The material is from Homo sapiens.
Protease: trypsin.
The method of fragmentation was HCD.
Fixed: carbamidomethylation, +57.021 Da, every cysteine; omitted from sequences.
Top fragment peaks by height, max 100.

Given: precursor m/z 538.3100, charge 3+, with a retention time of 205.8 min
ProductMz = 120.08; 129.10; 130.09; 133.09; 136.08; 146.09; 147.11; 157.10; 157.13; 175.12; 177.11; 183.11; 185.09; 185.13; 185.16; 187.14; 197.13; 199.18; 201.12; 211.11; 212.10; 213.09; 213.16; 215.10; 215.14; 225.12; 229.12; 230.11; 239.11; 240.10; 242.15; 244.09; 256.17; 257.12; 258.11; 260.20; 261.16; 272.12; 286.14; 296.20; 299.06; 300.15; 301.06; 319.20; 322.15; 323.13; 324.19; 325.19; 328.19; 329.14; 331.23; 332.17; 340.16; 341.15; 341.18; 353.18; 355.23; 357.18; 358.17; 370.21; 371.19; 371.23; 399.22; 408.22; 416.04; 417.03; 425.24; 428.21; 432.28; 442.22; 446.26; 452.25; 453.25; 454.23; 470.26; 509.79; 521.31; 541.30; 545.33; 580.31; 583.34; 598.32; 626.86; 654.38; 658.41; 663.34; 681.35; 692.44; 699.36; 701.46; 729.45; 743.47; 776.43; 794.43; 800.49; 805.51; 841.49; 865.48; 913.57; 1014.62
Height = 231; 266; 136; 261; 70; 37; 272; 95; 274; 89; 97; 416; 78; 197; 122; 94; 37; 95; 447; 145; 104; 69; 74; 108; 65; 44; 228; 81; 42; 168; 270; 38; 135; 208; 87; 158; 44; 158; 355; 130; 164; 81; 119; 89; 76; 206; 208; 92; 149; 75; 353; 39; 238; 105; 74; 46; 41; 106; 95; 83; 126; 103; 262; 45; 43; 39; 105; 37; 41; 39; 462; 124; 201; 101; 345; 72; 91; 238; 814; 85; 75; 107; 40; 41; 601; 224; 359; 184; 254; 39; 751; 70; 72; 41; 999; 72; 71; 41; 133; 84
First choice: EVIQQTLAAIVDAIK selected as M+1
Probability correct: 90%
Not ruled out: nothing close
Mods: none; Elemental formula: C72H126N18O23; Calculated monoisotopic mass: 1610.9243 Da; Bond coverage: 12 of 14; Protein match: Ankyrin repeat domain-containing protein 11 (ANKRD11, Q6UB99); Observed mass: 1611.908 Da (M+1 peak); Stretches of unproven order: E1-V2, I3-Q4
Peak annotations:
129.10	y1-H2O
130.09	y1-NH3
147.11	y1
157.13	int. LA-CO
185.13	int. LA
185.16	int. VI-CO
187.14	int. TL-CO
197.13	int. TL-H2O
201.12	a2
211.11	b2-H2O
212.10	int. QT-H2O
213.16	int. VI
215.10	int. VD
215.14	int. TL
229.12	b2
230.11	int. QT
242.15	int. IQ
256.17	int. LAA
257.12	int. QQ
260.20	y2
286.14	int. VDA
300.15	int. DAI
324.19	b3-H2O
328.19	int. IVD
331.23	y3
340.16	int. QQT-H2O
355.23	int. AAIV
358.17	int. QQT
370.21	int. IQQ
399.22	int. AIVD
446.26	y4
452.25	b4-H2O
470.26	b4
545.33	y5
580.31	b5-H2O
598.32	b5
626.86	y12-H2O++
658.41	y6
681.35	b6-H2O
699.36	b6
729.45	y7
794.43	b7-H2O
800.49	y8
865.48	b8-H2O
913.57	y9
1014.62	y10